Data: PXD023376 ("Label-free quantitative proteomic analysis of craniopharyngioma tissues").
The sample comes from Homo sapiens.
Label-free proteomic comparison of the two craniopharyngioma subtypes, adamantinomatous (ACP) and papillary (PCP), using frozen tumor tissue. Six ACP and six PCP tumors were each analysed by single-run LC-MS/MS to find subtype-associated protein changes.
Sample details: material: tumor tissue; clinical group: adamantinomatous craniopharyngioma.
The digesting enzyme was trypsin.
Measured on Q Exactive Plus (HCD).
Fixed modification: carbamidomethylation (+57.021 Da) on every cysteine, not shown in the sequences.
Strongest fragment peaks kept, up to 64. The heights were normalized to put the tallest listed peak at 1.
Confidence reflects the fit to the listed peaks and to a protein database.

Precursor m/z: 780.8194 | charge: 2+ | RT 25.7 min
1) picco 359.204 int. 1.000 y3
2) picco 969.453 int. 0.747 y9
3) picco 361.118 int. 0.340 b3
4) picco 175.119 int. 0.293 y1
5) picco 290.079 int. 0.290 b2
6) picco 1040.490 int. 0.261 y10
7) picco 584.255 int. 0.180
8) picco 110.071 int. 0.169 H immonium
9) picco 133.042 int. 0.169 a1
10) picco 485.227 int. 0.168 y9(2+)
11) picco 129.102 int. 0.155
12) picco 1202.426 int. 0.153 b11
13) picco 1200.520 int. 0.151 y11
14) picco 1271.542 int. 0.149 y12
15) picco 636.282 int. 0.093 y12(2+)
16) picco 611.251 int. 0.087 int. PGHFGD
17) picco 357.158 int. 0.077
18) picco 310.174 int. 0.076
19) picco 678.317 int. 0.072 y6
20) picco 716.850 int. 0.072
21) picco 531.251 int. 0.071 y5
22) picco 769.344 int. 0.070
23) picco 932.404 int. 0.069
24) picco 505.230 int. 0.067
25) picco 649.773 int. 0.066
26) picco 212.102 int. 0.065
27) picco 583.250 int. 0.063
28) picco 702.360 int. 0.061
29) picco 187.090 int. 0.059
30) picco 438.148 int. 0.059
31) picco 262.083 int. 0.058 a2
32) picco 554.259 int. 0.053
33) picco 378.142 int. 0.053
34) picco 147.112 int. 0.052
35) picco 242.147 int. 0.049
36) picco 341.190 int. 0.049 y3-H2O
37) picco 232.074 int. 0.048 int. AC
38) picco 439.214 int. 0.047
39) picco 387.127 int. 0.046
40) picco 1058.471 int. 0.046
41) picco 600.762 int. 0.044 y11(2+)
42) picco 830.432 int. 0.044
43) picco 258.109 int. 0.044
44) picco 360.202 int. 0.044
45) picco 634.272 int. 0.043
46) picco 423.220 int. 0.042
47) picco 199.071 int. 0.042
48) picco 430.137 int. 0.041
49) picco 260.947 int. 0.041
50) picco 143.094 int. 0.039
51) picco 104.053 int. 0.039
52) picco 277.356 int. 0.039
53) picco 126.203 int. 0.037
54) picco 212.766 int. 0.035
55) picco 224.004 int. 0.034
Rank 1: CEACAPGHFGDPSR
Confidence: confident
Chemical formula: C63H93N21O22S2
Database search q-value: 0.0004
Observed mass: 1559.624 Da